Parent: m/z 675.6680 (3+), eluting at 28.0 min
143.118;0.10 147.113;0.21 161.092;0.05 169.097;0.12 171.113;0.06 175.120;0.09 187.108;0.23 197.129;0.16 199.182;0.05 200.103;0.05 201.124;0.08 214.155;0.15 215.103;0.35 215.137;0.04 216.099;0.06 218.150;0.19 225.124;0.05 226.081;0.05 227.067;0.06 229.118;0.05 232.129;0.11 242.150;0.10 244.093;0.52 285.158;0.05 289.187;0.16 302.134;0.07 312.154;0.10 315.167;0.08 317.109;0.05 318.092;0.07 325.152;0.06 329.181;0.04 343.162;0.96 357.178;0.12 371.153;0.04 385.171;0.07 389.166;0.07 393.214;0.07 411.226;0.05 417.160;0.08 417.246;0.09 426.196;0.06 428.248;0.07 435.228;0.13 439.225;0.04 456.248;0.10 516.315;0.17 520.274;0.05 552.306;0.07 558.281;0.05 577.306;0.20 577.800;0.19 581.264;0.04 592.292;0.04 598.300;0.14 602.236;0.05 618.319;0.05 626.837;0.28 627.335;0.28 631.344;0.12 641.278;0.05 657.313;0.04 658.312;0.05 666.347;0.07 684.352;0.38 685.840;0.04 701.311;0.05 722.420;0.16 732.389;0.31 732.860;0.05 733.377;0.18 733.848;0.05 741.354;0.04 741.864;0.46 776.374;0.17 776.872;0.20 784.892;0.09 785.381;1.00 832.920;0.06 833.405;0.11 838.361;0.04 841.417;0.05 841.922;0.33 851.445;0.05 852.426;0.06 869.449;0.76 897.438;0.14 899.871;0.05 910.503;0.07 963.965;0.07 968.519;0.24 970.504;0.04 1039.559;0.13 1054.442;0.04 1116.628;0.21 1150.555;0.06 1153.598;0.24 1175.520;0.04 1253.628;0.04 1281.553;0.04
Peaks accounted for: 785.381 [y15(2+)], 343.162 [b3], 869.449 [y8], 244.093 [int DQ], 741.864 [y14(2+)], 684.352 [y13(2+)], 215.103 [b2], 841.922 [y16(2+)], 732.389 [y7], 627.335 [y12(2+) M+1], 626.837 [y12(2+)], 968.519 [y9], 1153.598 [y11], 187.108 [a2], 147.113 [y1], 577.306 [y11(2+)], 776.872 [y15-NH3(2+)], 218.150 [y2], 577.800 [y11(2+) M+1], 776.374 [y15-H2O(2+)], 516.315 [y5], 289.187 [y3], 214.155 [int QL-CO], 897.438 [y17-NH3(2+)], 1039.559 [y10], 435.228 [y8(2+)], 631.344 [y6], 357.178 [int DQL], 833.405 [y16-NH3(2+)], 456.248 [b4], 143.118 [int AV-CO], 242.150 [int QL], 417.246 [y4], 201.124 [y2-NH3], 315.167 [a3], 417.160 [int SN(deam)DV], 428.248 [a4], 318.092 [int SN(deam)D], 832.920 [y16-H2O(2+)], 325.152 [b3-H2O], 171.113 [int AV], 216.099 [int DQ-CO], 852.426 [y8-NH3], 285.158 [int VNA], 851.445 [y8-H2O], 732.860 [y14-H2O(2+)], 200.103 [int QA], 618.319 [y12-NH3(2+)], 641.278 [b6-NH3], 658.312 [b6], 329.181 [int QLS]
Candidate: VDQLSN(deam)DVNAVHTDVQAAK
Match confidence: highly likely, 95%
Next best: n/a
Mods: deamidation on N6
Theoretical neutral mass: 2023.9811 Da
Bond coverage: 17 of 18
Protein match: Major outer membrane lipoprotein Lpp (lpp, Q7N3U8)
Species: Photorhabdus laumondii
Neutral mass: 2023.982 Da

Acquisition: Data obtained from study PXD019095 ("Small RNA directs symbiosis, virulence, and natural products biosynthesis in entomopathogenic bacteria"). organism=Photorhabdus laumondii. Protease for the digest: trypsin. The mass spectrometer was Q Exactive.